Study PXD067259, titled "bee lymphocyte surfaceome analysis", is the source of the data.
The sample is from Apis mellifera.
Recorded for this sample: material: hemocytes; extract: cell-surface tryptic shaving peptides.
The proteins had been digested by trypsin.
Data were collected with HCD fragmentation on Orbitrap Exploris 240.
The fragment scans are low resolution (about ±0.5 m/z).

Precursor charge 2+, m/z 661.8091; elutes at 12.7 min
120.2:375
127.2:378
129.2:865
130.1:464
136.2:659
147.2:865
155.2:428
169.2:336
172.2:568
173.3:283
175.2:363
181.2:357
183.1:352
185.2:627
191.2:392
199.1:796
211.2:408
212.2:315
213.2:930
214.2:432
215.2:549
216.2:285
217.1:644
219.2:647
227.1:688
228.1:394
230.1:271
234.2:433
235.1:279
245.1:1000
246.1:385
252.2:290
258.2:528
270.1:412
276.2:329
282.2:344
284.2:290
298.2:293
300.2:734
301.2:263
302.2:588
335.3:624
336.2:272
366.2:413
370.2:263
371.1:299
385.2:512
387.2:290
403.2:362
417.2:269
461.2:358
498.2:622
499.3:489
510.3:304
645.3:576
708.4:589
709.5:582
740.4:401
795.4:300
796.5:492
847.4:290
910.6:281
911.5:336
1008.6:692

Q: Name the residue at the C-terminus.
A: Lysine, symbol K.

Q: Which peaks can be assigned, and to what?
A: 129.2 y1-H2O, 136.2 imm. Y, 147.2 y1, 217.1 a2, 227.1 b2-H2O, 234.2 y2, 245.1 b2, 298.2 b3-H2O, 335.3 y3, 498.2 y4, 708.4 y6, 795.4 y7, 910.6 y8

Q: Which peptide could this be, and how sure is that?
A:
1. EDAPDSPIYTSK: firm

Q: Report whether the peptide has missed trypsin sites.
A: Missed cleavages: none.

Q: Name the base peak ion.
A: The m/z 245.1 peak is b2, meaning the first 2 residues (ED), charge 1+.

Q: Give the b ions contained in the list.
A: b2.

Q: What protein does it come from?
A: Nodal modulator 3 isoform X1 (LOC725048, A0A7M7MPF9), residues 1020 to 1031.